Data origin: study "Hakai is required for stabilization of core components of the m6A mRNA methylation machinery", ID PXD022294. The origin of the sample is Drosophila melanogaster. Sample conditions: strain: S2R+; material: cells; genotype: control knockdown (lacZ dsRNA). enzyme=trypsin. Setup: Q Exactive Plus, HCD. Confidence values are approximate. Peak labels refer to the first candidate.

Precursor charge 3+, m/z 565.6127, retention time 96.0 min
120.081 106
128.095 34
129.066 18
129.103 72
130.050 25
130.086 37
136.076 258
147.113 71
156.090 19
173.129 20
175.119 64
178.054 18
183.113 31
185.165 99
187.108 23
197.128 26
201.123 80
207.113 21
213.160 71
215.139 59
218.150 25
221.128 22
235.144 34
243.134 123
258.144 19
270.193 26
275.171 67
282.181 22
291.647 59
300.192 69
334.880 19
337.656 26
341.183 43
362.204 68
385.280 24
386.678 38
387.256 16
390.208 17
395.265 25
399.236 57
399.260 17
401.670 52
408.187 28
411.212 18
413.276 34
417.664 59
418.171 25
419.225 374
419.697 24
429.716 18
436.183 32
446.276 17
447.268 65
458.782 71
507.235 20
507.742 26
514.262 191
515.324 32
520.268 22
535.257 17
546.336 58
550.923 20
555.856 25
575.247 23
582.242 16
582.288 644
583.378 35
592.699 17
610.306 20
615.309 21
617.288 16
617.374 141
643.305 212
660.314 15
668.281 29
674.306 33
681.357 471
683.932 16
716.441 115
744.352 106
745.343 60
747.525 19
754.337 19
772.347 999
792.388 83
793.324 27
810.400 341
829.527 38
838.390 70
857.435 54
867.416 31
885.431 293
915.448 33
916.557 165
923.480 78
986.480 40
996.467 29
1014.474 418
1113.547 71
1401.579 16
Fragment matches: y1 = 147.113, y2 = 218.150, y3 = 275.171, y4 = 362.204, y5 = 419.225, y6 = 582.288, y6 2+ = 291.647, y7 = 681.357, y7 2+ = 341.183, y8 = 810.400, y9 = 923.480, b2 = 270.193, b3 = 399.236, b4 = 514.262, b5 = 643.305, b6 = 772.347, b6 2+ = 386.678, b7 = 885.431, b8 = 1014.474, b8 2+ = 507.742, b9 = 1113.547, y1-H2O = 129.103, y1-NH3 = 130.086, y2-NH3 = 201.123, y3-NH3 = 258.144, y8-H2O = 792.388, b6-H2O = 754.337, b7-H2O = 867.416, b8-H2O = 996.467, a5 = 615.309, a6 = 744.352, a7 = 857.435, a8 = 986.480, internal GA = 129.066, internal IE-CO = 215.139, internal IE = 243.134, imm(Y) = 136.076
ID: RIEDEELEVYGSGAK
Certainty: 99%
Modifications: none
Error: +0.2 ppm
Matched intensity: 70%
Organism: Drosophila melanogaster
Stretches of unproven order: R1-I2
Probable co-eluting peptide: VLSLVAVGSKR (2+), giving y1 = 175.119, b2 = 213.160, b3 = 300.192, b4 = 413.276, y4 = 447.268, y5 = 546.336, b6 = 583.378, y6 = 617.374, y7 = 716.441, y8 = 829.527, y9 = 916.557